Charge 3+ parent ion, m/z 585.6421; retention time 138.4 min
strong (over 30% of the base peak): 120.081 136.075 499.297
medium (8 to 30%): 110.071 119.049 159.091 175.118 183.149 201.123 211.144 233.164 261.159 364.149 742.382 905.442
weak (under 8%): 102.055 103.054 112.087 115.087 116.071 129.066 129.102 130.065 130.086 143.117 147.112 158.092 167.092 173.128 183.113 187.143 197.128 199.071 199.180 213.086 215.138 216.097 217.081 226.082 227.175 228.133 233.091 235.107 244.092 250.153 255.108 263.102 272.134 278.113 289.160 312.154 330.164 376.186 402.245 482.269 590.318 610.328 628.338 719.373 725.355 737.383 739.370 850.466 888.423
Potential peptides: {"FLLTDFLYNEPLNR": 0.99}
Chemical formula: C83H123N19O23; Calculated mass: 1753.9039 Da; Precursor mass error: +0.3 ppm; Share of listed intensity explained: 81%; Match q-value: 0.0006; Observed mass: 1753.904 Da; Residues whose order the peaks leave open: F1-L2, L3-D5
Ion assignments:
mz,ion
102.06,immonium E
112.09,immonium R-NH3
120.08,immonium F
136.08,immonium Y
158.09,y1-NH3
175.12,y1
183.15,int. PL-CO
187.14,int. LT-CO
197.13,int. LT-H2O
199.07,int. TD-H2O
199.18,int. LL-CO
211.14,int. PL
215.14,int. LT
216.10,int. NE-CO
217.08,int. TD
226.08,int. NE-H2O
227.18,int. LL
228.13,int. LN
233.16,a2
235.11,int. DF-CO
244.09,int. NE
250.15,y4^2
261.16,b2
263.10,int. DF
272.13,y2-NH3
278.11,int. YN
289.16,y2
312.15,int. LTD-H2O
330.16,int. LTD
364.15,int. TDF
376.19,int. DFL
402.25,y3
482.27,y4-NH3
499.30,y4
590.32,b5
610.33,y5-H2O
628.34,y5
719.37,b6-H2O
725.36,y6-NH3
737.38,b6
739.37,y12-NH3^2
742.38,y6
850.47,b7
888.42,y7-NH3
905.44,y7

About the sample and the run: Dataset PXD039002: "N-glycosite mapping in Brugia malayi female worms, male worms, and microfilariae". Sampled organism(s): Brugia malayi. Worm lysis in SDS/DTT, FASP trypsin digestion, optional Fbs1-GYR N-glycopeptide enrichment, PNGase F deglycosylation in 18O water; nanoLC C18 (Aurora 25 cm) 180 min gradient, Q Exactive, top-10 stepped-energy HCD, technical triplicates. The protein sample was treated with trypsin for digestion. Tandem mass spectra were obtained on Q Exactive by means of HCD fragmentation.